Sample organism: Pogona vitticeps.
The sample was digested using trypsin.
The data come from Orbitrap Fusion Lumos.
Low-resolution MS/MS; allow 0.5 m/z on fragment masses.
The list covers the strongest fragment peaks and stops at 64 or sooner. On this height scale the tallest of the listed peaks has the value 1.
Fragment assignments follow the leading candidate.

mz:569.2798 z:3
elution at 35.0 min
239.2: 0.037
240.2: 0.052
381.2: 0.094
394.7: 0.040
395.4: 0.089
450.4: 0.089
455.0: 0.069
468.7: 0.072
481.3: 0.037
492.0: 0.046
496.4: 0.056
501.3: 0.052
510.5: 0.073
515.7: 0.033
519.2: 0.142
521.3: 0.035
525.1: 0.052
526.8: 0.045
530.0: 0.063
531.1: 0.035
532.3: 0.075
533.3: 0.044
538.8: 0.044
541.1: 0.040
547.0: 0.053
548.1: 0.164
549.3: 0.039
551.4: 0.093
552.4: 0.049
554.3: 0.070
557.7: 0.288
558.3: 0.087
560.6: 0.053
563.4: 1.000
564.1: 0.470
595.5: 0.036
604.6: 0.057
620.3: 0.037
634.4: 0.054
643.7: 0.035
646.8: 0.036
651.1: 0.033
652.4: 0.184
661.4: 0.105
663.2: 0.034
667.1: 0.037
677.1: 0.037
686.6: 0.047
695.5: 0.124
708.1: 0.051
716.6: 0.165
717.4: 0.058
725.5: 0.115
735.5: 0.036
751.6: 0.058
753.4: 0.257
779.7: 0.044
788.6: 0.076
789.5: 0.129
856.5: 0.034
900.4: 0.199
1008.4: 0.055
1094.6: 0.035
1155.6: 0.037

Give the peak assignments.
450.4  y(4)
652.4  y(6)
753.4  y(7)
900.4  y(8)
1094.6  y(10)
548.1  y(10)²⁺
604.6  y(11)²⁺
661.4  y(12)²⁺
725.5  y(13)²⁺
789.5  y(14)²⁺
634.4  y(6)-H2O
716.6  y(13)-H2O²⁺
239.2  b(2)-H2O
240.2  b(2)-NH3
481.3  b(4)-H2O
519.2  y(9)²⁺ or b(9)-H2O²⁺
563.4  prec-H2O³⁺

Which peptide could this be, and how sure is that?
QKQNLGHFTSDTSSR, 99%